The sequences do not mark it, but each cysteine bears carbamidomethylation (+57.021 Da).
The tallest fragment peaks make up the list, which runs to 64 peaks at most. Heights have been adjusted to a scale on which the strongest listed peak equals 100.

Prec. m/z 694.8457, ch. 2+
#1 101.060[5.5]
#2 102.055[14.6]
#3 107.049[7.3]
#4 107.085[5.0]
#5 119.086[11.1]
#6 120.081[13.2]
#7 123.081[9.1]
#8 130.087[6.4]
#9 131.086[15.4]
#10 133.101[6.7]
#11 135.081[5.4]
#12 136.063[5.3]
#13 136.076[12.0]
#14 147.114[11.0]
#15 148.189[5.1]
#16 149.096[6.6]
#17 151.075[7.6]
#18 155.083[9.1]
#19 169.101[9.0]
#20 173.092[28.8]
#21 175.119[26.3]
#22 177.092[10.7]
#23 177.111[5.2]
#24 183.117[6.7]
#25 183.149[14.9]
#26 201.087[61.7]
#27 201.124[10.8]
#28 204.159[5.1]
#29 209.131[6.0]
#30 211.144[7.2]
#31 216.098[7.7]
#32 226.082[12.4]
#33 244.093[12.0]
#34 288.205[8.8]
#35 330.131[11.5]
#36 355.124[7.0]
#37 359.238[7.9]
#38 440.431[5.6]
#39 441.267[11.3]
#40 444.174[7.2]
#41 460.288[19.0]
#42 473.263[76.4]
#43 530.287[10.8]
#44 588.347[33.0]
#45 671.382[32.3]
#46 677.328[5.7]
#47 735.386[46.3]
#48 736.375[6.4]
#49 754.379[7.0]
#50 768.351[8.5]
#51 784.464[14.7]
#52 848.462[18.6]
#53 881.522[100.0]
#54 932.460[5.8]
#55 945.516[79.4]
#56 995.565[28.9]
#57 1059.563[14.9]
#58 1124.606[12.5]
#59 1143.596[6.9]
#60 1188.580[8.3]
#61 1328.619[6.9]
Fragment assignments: y1 (175.119) | y2 (288.205) | y3 (359.238) | y4 (460.288) | y5 (588.347) | y6 (735.386) | y7 (848.462) | y8 (945.516) | y8++ (473.263) | y9 (1059.563) | y9++ (530.287) | b2 (201.087) | b3 (330.131) | b4 (444.174) | y6-CH4SO (671.382) | y7-CH4SO (784.464) | y8-CH4SO (881.522) | y8-CH4SO++ (441.267) | y9-CH4SO (995.565) | y10-CH4SO (1124.606) | a2 (173.092) | internal PI-CO (183.149) | internal PI (211.144) | internal EN-CO (216.098) | internal EN-H2O (226.082) | internal EN (244.093) | imm E (102.055)
Assignment: AEENPIM[+15.9949]QTALR (confidence 0.99)
Mods: oxidation on M7
Theoretical neutral mass: 1387.6766 Da
Share of listed intensity explained: 73%
Bonds covered: 10 of 11
From protein: Cytochrome b-c1 complex subunit 7, mitochondrial (QCR7, P00128)
Location: 50-61
Taxon: Saccharomyces cerevisiae
Neutral mass: 1387.677 Da
Residues whose order the peaks leave open: A1-E2

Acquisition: Source organism: Saccharomyces cerevisiae. Conditions of this sample: material: mitochondria. Proteins were proteolysed with trypsin. Spectra were acquired on Orbitrap Exploris 480.